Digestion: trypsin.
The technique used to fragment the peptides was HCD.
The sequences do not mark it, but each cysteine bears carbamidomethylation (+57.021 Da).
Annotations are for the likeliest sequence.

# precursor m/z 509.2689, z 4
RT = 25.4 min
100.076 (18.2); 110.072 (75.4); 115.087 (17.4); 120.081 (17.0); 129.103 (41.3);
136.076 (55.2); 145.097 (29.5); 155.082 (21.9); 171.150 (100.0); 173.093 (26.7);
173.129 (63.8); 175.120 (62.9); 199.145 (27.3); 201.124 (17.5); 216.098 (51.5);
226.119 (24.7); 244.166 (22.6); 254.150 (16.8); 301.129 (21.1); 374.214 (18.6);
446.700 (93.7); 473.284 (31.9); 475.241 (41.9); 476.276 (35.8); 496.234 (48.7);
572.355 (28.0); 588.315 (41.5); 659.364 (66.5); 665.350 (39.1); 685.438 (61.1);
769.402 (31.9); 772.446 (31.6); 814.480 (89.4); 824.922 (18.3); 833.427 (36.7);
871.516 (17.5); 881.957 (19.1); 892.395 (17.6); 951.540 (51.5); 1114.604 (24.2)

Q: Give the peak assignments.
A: 110.072 = Imm-H; 659.364 = y5+; 175.120 = y1+; 136.076 = Imm-Y; 475.241 = y3+; 588.315 = y4+; 833.427 = y13++; 769.402 = y12++; 772.446 = y6+; 145.097 = a2+; 173.093 = b2+; 244.166 = a3+; 155.082 = b2-H2O+; 881.957 = y14++; 824.922 = y13-NH3++; 871.516 = y7+; 254.150 = b3-H2O+

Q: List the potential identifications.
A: ATVPQEERHDVIALYHR (very strong, 99%)

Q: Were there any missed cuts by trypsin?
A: Yes; the enzyme missed 1, after R8.

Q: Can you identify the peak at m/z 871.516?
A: It is y7+ at m/z 871.516: the last 7 residues (VIALYHR), charge 1+.

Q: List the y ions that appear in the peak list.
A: y1, y3, y4, y5, y6, y7, y12, y13 and y14.